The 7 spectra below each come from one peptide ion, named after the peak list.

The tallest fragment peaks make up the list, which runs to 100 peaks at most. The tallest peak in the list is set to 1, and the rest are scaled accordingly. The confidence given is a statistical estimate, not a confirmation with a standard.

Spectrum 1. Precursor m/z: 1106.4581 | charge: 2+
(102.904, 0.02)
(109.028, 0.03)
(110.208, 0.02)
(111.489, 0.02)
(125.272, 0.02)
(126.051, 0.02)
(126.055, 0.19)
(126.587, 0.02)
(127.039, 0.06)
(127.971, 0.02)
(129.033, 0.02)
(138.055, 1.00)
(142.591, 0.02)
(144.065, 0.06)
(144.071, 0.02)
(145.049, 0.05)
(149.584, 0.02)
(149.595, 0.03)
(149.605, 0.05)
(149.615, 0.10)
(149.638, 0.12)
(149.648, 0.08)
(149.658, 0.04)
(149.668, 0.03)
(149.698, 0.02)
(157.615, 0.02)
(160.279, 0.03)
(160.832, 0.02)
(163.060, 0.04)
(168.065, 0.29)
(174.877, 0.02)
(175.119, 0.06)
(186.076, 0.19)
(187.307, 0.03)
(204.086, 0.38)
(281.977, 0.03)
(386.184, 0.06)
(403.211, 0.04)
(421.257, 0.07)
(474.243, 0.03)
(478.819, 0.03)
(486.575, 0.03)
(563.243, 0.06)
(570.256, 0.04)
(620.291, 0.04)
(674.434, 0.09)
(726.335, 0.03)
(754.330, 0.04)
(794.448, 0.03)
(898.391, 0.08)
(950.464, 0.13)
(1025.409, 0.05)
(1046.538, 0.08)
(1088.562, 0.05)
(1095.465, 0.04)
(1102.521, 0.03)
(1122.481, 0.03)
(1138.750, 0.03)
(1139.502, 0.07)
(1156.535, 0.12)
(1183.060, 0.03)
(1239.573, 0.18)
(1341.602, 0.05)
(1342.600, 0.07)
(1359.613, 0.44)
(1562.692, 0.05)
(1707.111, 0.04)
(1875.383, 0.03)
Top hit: [iTRAQ4plex]-N[Glycan:HexNAc2Hex4]STFC[Carbamidomethyl]PMR with an M+1 precursor, probable
Modifications: an iTRAQ 4-plex tag on the N-terminus, an N-glycan of composition HexNAc2Hex4 on N1 and carbamidomethylation on C5 | Explained intensity: 54% | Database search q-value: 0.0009
Assigned peaks:
- 175.119: y1
- 403.211: y3
- 563.243: y4
- 898.391: y7
- 754.330: b5
- 386.184: y3-NH3
- 726.335: a5
- 138.055: oxonium HexNAc fragment
- 144.065: oxonium HexNAc fragment
- 168.065: oxonium HexNAc-2H2O
- 186.076: oxonium HexNAc-H2O
- 204.086: oxonium HexNAc
- 1156.535: Y0
- 1359.613: Y1
- 1562.692: Y2

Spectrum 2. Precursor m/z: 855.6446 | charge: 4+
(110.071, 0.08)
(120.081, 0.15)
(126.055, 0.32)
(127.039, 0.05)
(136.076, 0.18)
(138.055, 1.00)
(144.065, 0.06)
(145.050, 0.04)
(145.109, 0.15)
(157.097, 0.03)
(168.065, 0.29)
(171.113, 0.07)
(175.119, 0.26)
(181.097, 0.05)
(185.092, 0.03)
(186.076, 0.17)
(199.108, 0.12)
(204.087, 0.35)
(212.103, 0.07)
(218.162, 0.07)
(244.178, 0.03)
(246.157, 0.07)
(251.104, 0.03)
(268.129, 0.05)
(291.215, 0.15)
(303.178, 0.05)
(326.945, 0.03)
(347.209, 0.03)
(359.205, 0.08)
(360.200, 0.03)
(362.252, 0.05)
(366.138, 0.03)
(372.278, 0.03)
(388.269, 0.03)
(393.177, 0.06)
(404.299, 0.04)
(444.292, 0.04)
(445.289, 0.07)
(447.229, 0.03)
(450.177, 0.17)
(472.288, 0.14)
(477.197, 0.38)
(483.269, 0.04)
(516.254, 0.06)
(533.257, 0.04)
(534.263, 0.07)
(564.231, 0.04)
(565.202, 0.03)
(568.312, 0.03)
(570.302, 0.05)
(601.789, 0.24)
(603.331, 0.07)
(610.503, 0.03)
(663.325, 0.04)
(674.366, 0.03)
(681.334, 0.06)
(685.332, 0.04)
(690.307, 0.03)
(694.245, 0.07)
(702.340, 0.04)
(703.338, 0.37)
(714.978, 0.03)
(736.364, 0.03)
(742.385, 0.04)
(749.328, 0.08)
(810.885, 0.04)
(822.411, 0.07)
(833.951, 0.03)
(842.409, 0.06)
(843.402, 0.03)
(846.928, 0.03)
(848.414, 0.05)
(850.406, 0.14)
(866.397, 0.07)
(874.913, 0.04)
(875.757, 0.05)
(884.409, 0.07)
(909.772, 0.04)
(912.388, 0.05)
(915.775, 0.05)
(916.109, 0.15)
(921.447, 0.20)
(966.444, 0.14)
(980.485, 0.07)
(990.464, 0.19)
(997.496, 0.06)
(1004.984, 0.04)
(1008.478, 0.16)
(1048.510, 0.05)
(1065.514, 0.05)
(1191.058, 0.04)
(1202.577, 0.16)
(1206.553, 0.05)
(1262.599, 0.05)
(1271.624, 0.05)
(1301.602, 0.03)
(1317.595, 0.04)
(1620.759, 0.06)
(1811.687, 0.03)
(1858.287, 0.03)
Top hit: [iTRAQ4plex]-TNSSFIQGFVDHVK[iTRAQ4plex]EDC[Carbamidomethyl]DR carrying about 876 Da of N-glycan of unsettled composition, taking the precursor as the M+1 isotope peak, probable
Assigned peaks:
- 175.119: y1
- 450.177: y3
- 565.202: y4
- 694.245: y5
- 966.444: y6
- 1065.514: y7
- 533.257: y7++
- 1202.577: y8
- 601.789: y8++
- 1317.595: y9
- 1620.759: y12
- 810.885: y12++
- 874.913: y13++
- 1004.984: y15++
- 1048.510: y16++
- 246.157: b1
- 360.200: b2
- 447.229: b3
- 534.263: b4
- 681.334: b5
- 866.397: y13-NH3++
- 516.254: b4-H2O
- 663.325: b5-H2O
- 218.162: a1
- 138.055: oxonium HexNAc fragment
- 144.065: oxonium HexNAc fragment
- 168.065: oxonium HexNAc-2H2O
- 186.076: oxonium HexNAc-H2O
- 204.087: oxonium HexNAc
- 366.138: oxonium HexHexNAc
- 915.775: Y1+++
- 1271.624: Y0++
- 110.071: immonium H
- 120.081: immonium F
- 145.109: cleaved tag
- 916.109: Y1+++ isotope

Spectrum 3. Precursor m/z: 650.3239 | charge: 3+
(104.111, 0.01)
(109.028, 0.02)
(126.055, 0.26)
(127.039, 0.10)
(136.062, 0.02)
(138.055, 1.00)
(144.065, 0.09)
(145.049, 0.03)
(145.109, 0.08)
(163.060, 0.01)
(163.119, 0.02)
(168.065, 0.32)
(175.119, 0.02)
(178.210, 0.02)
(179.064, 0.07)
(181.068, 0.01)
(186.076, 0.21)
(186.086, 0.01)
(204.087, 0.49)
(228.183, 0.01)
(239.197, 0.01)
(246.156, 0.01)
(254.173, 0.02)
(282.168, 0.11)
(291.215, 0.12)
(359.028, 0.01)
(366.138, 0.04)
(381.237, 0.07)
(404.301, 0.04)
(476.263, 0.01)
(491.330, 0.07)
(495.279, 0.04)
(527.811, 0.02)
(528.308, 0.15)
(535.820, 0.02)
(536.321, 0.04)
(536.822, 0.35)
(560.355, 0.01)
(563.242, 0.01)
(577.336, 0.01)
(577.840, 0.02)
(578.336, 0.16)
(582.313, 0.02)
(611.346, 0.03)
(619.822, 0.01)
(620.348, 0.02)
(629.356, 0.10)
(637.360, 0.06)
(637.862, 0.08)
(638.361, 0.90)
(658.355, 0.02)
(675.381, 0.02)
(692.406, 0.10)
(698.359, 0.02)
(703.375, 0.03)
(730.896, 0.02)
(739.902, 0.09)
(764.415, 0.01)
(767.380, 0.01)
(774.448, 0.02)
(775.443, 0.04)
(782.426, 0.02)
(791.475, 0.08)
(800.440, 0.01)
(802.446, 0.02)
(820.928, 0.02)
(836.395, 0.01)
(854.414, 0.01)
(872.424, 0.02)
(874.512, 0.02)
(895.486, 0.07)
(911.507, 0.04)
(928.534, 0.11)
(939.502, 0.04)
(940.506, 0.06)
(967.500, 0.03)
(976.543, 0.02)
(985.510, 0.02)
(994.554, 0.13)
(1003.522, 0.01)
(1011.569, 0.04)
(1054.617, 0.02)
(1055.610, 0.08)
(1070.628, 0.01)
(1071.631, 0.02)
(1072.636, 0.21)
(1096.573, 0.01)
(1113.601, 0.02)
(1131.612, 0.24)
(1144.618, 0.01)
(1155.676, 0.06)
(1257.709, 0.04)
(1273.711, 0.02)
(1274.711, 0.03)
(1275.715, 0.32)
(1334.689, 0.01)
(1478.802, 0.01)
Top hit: [iTRAQ4plex]-HVNSSLK[iTRAQ4plex] plus an N-glycan near 876 Da; its composition is open, probable
Assigned peaks:
- 291.215: y1
- 404.301: y2
- 491.330: y3
- 692.406: y5
- 791.475: y6
- 282.168: b1
- 381.237: b2
- 495.279: b3
- 582.313: b4
- 782.426: b6
- 560.355: y4-H2O
- 675.381: y5-NH3
- 774.448: y6-NH3
- 764.415: b6-H2O
- 254.173: a1
- 138.055: oxonium HexNAc fragment
- 144.065: oxonium HexNAc fragment
- 168.065: oxonium HexNAc-2H2O
- 186.076: oxonium HexNAc-H2O
- 204.087: oxonium HexNAc
- 366.138: oxonium HexHexNAc
- 536.822: Y0++
- 638.361: Y1++
- 739.902: Y2++
- 820.928: Y3++
- 1072.636: Y0
- 1275.715: Y1
- 1478.802: Y2
- 145.109: cleaved tag

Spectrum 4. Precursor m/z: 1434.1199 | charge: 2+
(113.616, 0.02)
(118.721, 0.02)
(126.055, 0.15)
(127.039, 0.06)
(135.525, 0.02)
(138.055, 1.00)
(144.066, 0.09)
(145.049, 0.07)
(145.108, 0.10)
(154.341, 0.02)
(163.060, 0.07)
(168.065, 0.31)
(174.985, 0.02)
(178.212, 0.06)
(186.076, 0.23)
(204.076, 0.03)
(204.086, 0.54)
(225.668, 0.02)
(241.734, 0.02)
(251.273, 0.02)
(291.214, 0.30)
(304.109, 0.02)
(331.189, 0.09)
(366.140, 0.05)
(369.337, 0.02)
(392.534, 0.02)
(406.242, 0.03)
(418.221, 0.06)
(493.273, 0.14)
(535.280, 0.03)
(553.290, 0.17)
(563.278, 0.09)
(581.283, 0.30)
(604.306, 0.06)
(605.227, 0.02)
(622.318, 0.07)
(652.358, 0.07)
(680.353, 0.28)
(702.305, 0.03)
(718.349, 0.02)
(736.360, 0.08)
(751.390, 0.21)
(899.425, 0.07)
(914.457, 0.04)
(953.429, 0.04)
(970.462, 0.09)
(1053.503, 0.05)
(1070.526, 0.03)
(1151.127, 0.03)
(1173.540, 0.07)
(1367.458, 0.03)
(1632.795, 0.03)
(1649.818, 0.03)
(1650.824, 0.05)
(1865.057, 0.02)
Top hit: [iTRAQ4plex]-ISEN[Glycan:HexNAc4Hex5]YSDK[iTRAQ4plex] with an M+1 precursor, probable
Modifications: an iTRAQ 4-plex tag on the N-terminus, an N-glycan of composition HexNAc4Hex5 on N4 and an iTRAQ 4-plex tag on K8 | Explained intensity: 54% | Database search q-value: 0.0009
Assigned peaks:
- 291.214: y1
- 406.242: y2
- 493.273: y3
- 899.425: y6
- 953.429: b7
- 138.055: oxonium HexNAc fragment
- 144.066: oxonium HexNAc fragment
- 168.065: oxonium HexNAc-2H2O
- 186.076: oxonium HexNAc-H2O
- 204.086: oxonium HexNAc
- 366.140: oxonium HexHexNAc
- 622.318: Y0++
- 1649.818: Y2
- 145.108: cleaved tag
- 1650.824: Y2 isotope

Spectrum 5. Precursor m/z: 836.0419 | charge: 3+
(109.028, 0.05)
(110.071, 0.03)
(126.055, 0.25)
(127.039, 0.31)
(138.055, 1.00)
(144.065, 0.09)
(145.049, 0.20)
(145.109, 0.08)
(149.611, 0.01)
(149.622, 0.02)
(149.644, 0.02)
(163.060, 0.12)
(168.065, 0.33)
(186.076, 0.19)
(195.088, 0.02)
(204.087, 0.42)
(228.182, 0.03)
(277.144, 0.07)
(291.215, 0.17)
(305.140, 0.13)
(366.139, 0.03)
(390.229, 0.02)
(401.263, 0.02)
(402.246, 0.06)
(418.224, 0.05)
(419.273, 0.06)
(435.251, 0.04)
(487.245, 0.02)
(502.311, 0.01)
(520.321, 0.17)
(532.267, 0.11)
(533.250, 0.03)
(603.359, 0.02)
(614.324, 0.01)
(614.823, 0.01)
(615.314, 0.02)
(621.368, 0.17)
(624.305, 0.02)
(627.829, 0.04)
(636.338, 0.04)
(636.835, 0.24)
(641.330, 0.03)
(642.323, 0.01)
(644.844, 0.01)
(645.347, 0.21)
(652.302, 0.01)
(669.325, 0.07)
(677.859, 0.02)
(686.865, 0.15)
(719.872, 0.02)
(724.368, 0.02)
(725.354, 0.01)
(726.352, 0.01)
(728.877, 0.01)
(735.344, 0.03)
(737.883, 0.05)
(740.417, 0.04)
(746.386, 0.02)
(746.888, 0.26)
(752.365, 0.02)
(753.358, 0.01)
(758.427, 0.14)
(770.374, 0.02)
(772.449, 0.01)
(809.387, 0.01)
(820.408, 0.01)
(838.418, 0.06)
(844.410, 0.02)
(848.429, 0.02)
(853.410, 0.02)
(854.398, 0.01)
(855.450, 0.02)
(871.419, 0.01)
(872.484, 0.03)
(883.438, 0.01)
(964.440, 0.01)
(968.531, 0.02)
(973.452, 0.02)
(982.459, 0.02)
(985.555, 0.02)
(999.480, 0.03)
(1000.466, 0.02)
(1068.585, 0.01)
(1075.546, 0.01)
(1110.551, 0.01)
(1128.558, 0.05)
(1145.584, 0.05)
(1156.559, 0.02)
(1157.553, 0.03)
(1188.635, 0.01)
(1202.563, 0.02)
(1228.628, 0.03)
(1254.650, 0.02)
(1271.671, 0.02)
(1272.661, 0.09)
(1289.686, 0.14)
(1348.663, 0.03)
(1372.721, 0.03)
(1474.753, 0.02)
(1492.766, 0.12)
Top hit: [iTRAQ4plex]-C[Carbamidomethyl]LN[Glycan:HexNAc2Hex5]HTTQK[iTRAQ4plex], probable
Modifications: an iTRAQ 4-plex tag on the N-terminus, carbamidomethylation on C1, an N-glycan of composition HexNAc2Hex5 on N3 and an iTRAQ 4-plex tag on K8 | Explained intensity: 63% | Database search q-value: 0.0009
Assigned peaks:
- 291.215: y1
- 419.273: y2
- 520.321: y3
- 621.368: y4
- 758.427: y5
- 985.555: y7
- 305.140: b1
- 418.224: b2
- 532.267: b3
- 669.325: b4
- 770.374: b5
- 871.419: b6
- 999.480: b7
- 401.263: y2-H2O
- 402.246: y2-NH3
- 502.311: y3-H2O
- 603.359: y4-H2O
- 740.417: y5-H2O
- 855.450: y6-NH3
- 968.531: y7-NH3
- 652.302: b4-NH3
- 752.365: b5-H2O
- 853.410: b6-H2O
- 854.398: b6-NH3
- 982.459: b7-NH3
- 277.144: a1
- 390.229: a2
- 641.330: a4
- 138.055: oxonium HexNAc fragment
- 144.065: oxonium HexNAc fragment
- 168.065: oxonium HexNAc-2H2O
- 186.076: oxonium HexNAc-H2O
- 204.087: oxonium HexNAc
- 366.139: oxonium HexHexNAc
- 645.347: Y0++
- 746.888: Y1++
- 848.429: Y2++
- 1289.686: Y0
- 1492.766: Y1
- 110.071: immonium H
- 145.109: cleaved tag

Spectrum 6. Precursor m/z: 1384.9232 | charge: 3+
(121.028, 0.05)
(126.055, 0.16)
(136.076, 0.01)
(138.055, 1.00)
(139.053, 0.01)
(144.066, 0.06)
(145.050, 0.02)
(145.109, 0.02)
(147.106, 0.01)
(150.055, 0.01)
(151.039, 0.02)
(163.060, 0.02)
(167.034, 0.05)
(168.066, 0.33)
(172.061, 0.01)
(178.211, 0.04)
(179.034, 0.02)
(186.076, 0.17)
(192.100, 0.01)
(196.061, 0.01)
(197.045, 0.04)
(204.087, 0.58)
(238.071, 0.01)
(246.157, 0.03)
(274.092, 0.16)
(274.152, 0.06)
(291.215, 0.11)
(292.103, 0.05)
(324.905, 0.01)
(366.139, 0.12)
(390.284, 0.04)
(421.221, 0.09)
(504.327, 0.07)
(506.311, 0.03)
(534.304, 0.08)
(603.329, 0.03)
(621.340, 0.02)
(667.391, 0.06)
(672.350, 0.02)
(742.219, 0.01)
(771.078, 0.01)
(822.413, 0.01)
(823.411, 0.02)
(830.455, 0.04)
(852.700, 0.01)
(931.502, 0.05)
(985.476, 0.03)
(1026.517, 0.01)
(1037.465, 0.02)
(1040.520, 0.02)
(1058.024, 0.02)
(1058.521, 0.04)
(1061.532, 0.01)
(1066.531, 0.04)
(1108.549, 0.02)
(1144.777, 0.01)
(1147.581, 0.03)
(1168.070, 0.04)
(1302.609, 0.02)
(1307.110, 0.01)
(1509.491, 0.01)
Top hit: [iTRAQ4plex]-EFLSSNYSETYYNVK[iTRAQ4plex] plus an N-glycan near 2020 Da; its composition is open, taking the precursor as the M+1 isotope peak, probable
Assigned peaks:
- 291.215: y1
- 390.284: y2
- 504.327: y3
- 667.391: y4
- 830.455: y5
- 931.502: y6
- 1147.581: y8
- 274.152: b1
- 421.221: b2
- 534.304: b3
- 621.340: b4
- 822.413: b6
- 985.476: b7
- 1302.609: b10
- 603.329: b4-H2O
- 246.157: a1
- 506.311: a3
- 138.055: oxonium HexNAc fragment
- 144.066: oxonium HexNAc fragment
- 168.066: oxonium HexNAc-2H2O
- 186.076: oxonium HexNAc-H2O
- 204.087: oxonium HexNAc
- 366.139: oxonium HexHexNAc
- 1066.531: Y0++
- 1168.070: Y1++
- 136.076: immonium Y
- 145.109: cleaved tag

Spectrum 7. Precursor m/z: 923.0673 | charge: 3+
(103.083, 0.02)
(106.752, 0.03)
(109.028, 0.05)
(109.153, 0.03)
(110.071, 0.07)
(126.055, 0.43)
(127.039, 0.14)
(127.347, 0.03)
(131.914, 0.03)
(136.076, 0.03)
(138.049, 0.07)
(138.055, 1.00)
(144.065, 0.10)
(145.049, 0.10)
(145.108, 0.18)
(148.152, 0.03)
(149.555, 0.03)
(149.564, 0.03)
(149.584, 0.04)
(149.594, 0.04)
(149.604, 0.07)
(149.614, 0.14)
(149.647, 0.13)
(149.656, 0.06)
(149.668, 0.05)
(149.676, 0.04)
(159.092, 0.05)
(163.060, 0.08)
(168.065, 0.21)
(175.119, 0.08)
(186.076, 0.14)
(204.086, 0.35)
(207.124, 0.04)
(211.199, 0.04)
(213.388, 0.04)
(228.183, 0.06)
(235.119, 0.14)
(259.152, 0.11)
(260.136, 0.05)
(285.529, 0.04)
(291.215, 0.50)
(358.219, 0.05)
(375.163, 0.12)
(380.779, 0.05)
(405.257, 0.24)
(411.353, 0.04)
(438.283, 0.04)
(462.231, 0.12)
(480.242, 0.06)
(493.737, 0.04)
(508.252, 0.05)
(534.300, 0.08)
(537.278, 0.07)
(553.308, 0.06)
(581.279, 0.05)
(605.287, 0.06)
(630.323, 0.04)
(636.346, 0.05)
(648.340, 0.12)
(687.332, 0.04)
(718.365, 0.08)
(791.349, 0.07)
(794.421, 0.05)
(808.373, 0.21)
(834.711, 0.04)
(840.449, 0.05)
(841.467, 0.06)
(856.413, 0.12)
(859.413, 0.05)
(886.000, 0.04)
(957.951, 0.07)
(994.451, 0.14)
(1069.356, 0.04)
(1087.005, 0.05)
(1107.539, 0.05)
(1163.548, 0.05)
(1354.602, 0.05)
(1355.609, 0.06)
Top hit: [iTRAQ4plex]-N[Glycan:HexNAc2Hex4]VSC[Carbamidomethyl]LWC[Carbamidomethyl]NENK[iTRAQ4plex] with an M+1 precursor, probable
Modifications: an iTRAQ 4-plex tag on the N-terminus, an N-glycan of composition HexNAc2Hex4 on N1, carbamidomethylation on C4, carbamidomethylation on C7 and an iTRAQ 4-plex tag on K11 | Explained intensity: 54% | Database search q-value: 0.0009
Assigned peaks:
- 291.215: y1
- 405.257: y2
- 534.300: y3
- 648.340: y4
- 808.373: y5
- 994.451: y6
- 1107.539: y7
- 1354.602: y9
- 259.152: b1
- 358.219: b2
- 605.287: b4
- 718.365: b5
- 791.349: y5-NH3
- 138.055: oxonium HexNAc fragment
- 144.065: oxonium HexNAc fragment
- 168.065: oxonium HexNAc-2H2O
- 186.076: oxonium HexNAc-H2O
- 204.086: oxonium HexNAc
- 856.413: Y0++
- 957.951: Y1++
- 159.092: immonium W
- 145.108: cleaved tag
- 1355.609: y9 isotope

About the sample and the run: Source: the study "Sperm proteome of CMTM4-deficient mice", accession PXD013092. Sample from Mus musculus. Sample conditions: material: sperm; itraq mix: Cmtm4 knockout and wild type. Digestion protease: trypsin. Instrument | Q Exactive.